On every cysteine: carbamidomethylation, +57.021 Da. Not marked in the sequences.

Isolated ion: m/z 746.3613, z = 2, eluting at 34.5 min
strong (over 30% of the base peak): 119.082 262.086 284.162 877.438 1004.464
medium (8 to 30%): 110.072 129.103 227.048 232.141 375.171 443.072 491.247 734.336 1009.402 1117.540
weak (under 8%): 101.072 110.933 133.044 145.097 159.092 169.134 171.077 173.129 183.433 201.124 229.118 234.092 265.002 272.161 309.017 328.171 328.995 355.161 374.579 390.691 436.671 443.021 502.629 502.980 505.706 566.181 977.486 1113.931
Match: TCILGGGVNETNEK
Conf.: 90%
Other possibilities: n/a
PTMs: only the fixed ones
Formula: C60H102N18O24S
Calculated mass: 1490.7035 Da
Matched intensity: 40%
Explained peaks: y1-18 at 129.10, immonium C(cam) at 133.04, a2 at 234.09, b2 at 262.09, b3 at 375.17, y4 at 491.25, y6 at 734.34, y10 at 1004.46, y11 at 1117.54

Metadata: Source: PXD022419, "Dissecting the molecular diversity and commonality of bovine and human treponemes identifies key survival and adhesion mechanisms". Sample details: material: cell pellet. Proteolysis was carried out with trypsin. Recorded on Q Exactive.